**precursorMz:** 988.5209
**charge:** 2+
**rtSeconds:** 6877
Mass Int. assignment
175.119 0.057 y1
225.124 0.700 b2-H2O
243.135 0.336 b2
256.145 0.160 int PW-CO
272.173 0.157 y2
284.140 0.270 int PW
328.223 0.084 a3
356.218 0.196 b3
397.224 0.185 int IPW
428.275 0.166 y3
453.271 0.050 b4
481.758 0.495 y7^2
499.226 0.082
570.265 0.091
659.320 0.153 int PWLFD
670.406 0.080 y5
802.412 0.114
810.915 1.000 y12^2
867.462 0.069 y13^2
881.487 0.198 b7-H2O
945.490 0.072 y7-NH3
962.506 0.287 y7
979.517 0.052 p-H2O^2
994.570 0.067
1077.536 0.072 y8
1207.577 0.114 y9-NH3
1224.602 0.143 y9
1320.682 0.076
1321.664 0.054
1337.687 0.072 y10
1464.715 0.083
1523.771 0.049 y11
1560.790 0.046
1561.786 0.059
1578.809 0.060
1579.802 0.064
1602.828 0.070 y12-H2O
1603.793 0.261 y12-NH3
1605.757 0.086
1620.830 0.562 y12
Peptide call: (+42.01)-SLIPWLFDYEIERPR (very strong)
Modified residues: acetylation on the N-terminus
Elemental formula: C94H138N22O25
Mass error: +3.5 ppm
Share of listed intensity explained: 87%
Bonds covered: 11 of 14
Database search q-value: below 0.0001
Observed mass: 1975.027 Da

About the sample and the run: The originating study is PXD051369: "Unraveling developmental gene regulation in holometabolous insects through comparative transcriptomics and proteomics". The sample analysed here came from Bombyx mori. The sample: material: whole animal; time: pupa, day 3 post-pupation; stage: pupa. Digestion protease: trypsin. For these measurements the instrument was Orbitrap Exploris 480 and fragmentation was done by HCD.